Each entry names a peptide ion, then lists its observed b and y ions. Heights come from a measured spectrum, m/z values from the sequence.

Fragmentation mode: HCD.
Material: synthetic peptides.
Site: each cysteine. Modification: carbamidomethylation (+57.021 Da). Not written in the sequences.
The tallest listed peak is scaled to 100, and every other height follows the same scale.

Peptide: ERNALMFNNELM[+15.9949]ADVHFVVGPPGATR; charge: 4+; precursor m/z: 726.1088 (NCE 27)
175.119 17 y1
299.669 24 y6^2
328.180 5 y7^2
358.181 4 b6^2
471.231 16 b4
488.737 4 b8^2
501.278 29 y5
545.759 7 b9^2
561.628 4 y16^3
569.312 11 y11^2
584.315 62 b5
598.331 33 y6
610.280 30 b10^2
618.846 15 y12^2
655.352 76 y7
676.359 8 y13^2
711.878 24 y14^2
715.356 100 b6
754.421 42 y8
785.396 83 y15^2
841.938 82 y16^2
853.489 22 y9
862.424 35 b7
906.459 26 y17^2
963.481 17 y18^2
976.467 24 b8
1000.557 14 y10
1020.502 9 y19^2
1074.504 5 b18^2
1090.510 7 b9
1137.616 6 y11
1152.549 5 b20^2
1219.552 15 b10
1236.685 5 y12

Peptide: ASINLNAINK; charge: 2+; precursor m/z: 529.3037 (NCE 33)
147.113 12 y1
159.076 18 b2
261.156 51 y2
272.160 2 b3
374.240 20 y3
386.203 7 b4
393.727 1 y7^2
445.277 22 y4
450.269 3 y8^2
499.287 4 b5
559.320 47 y5
613.330 3 b6
672.404 43 y6
684.367 2 b7
786.447 100 y7
899.531 17 y8
911.495 1 b9
986.563 5 y9

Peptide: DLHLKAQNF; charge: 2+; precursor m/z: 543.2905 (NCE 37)
166.086 30 y1
229.118 2 b2
280.129 13 y2
366.177 100 b3
403.730 4 b7^2
408.188 3 y3
429.235 21 y7^2
479.261 33 b4
607.320 17 y5
678.393 14 b6
720.404 18 y6
806.452 14 b7
857.463 8 y7
920.495 2 b8

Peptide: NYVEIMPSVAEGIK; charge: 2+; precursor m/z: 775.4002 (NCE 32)
147.113 3 y1
278.114 68 b2
317.218 9 y3
377.182 62 b3
400.729 4 y8^2
446.261 11 y4
506.225 31 b4
517.298 17 y5
616.366 5 y6
619.309 7 b5
703.398 5 y7
750.349 1 b6
800.451 100 y8
931.492 52 y9
1044.576 32 y10
1173.618 48 y11
1272.687 28 y12

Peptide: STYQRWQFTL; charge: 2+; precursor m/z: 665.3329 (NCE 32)
132.102 18 y1
189.087 27 b2
233.150 72 y2
380.218 5 y3
475.728 10 b7^2
480.209 4 b4
549.262 7 b8^2
599.786 3 b9^2
636.310 38 b5
822.389 24 b6
850.457 20 y6
950.448 100 b7
978.516 30 y7
1097.516 44 b8
1141.579 32 y8
1198.564 6 b9

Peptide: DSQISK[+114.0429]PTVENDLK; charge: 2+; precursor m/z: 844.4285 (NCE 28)
147.113 3 y1
203.066 2 b2
260.197 6 y2
331.125 27 b3
375.224 2 y3
444.209 19 b4
489.267 5 y4
531.241 6 b5
579.312 3 y9^2
618.309 10 y5
622.828 4 y10^2
679.370 6 y11^2
717.378 4 y6
743.399 2 y12^2
773.379 10 b6
786.915 3 y13^2
818.425 3 y7
915.478 100 y8
1070.548 2 b9
1157.616 14 y9
1199.590 1 b10
1244.648 42 y10
1357.732 8 y11
1428.660 1 b12

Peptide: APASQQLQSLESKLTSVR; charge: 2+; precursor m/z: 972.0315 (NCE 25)
175.119 50 y1
462.267 50 y4
575.351 50 y5
583.283 50 b6
696.367 50 b7
790.478 50 y7
852.468 100 y15^2
887.987 50 y16^2
919.521 50 y8
936.513 100 y17^2
1119.637 100 y10
1247.695 100 y11
1360.779 50 y12